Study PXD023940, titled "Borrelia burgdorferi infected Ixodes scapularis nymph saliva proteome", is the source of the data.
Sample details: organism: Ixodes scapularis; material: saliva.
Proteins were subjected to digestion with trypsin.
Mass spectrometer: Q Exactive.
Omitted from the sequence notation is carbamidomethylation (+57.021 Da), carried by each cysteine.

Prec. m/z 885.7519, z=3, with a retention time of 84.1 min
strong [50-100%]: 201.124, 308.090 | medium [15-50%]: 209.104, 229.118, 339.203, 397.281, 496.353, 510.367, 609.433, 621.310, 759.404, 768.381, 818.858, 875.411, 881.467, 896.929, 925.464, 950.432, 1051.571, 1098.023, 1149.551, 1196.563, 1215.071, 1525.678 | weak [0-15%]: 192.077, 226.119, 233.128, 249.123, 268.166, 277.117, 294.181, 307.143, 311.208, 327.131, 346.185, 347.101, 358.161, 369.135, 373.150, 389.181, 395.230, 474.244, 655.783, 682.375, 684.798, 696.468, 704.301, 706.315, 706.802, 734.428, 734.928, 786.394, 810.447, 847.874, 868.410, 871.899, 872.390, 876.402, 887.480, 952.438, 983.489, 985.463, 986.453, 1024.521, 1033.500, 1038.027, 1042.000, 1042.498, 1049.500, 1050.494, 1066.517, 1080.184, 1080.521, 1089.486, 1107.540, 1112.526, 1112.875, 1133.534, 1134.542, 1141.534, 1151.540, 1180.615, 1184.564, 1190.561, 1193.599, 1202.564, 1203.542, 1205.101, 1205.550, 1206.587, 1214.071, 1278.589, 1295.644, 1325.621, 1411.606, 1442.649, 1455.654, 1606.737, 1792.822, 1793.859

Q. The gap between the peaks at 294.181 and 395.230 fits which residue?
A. For a gap of 101.049, the match is threonine (T), with residue mass 101.048.

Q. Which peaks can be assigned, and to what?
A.
- y2+ +FK, 294.181
- y3+ +T, 395.230
- y6+ +SSI, 682.375
- y7+ +Q, 810.447
- y8+ +D, 925.464
- y9+ +V, 1024.521
- y10+ +C, 1184.564
- y13+ +GSN, 1442.649
- y15++ +HY, 871.899
- y17++ +NL, 985.463
- y18++ +L, 1042.000
- y20++ +SQ, 1149.551
- y21++ +E, 1214.071
- b2+ +DI, 229.118
- b3+ +E, 358.161
- y12-NH3++, 684.798
- y21-NH3++, 1205.550
- b9-NH3+, 1033.500
- b10-NH3+, 1196.563
- a2+, 201.124
- y18++ isotope, 1042.498

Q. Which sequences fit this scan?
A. DIESQLNLHYGSNCVDQSSITFK
Assignment confidence: 99%

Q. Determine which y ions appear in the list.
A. y2, y3, y6, y7, y8, y9, y10, y13, y15, y17, y18, y20 and y21.